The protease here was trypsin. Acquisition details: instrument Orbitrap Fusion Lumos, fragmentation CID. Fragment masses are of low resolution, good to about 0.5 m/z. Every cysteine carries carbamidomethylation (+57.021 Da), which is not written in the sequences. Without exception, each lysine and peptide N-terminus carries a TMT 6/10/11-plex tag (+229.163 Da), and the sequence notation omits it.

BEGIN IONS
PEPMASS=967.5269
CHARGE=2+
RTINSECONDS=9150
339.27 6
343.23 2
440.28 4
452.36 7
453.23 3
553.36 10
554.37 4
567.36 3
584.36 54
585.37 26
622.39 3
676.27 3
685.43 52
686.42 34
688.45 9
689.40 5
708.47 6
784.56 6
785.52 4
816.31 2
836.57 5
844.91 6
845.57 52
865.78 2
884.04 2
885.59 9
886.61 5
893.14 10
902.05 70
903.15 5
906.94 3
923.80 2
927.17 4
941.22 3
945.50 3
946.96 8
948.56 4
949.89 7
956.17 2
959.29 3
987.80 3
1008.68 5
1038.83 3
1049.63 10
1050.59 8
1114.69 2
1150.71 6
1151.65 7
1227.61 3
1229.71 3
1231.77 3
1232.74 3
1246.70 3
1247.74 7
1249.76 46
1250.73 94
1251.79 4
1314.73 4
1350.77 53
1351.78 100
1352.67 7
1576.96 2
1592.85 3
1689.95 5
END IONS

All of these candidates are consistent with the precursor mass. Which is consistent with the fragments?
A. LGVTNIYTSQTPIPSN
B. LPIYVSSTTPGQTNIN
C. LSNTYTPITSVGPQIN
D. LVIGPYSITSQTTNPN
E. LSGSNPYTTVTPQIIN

The answer is E. Ion matches (b and y): 1 for A, 5 for B, 1 for C, 2 for D and 12 for E.

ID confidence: 99%
Peak assignments: b1 = 343.23; y5-NH3 = 567.36; y5 = 584.36; y5 iso1 = 585.37; y6 = 685.43; b5 = 688.45; b5 iso1 = 689.40; y7 = 784.56; b6 = 785.52; y8 = 885.59; y8 iso1 = 886.61; b7 = 948.56; b8 = 1049.63; b8 iso1 = 1050.59; b9 = 1150.71; y11-NH3 = 1229.71; b10-H2O = 1231.77; y11 = 1246.70; b10 = 1249.76; b11 = 1350.77